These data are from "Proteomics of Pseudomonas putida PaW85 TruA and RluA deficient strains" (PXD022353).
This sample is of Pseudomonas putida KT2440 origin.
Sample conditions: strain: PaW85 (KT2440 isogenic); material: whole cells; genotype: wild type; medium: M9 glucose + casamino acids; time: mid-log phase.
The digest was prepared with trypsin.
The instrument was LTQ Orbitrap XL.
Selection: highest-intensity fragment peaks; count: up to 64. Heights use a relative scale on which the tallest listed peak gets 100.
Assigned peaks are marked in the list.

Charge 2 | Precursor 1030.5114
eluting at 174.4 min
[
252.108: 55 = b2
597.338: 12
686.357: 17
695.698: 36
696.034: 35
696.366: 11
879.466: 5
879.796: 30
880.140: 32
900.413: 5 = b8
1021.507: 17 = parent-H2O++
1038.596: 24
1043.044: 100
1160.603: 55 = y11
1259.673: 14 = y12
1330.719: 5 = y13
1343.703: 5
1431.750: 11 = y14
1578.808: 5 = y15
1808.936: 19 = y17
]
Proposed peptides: {"NHTEFTAVGSTGDWILVGR": "high, 90%"}
Modifications: none
Protein: SH3b domain-containing protein (PP_1245, Q88NG4)
Residues the ladder does not order: N1-H2, T3-E4, G9-R19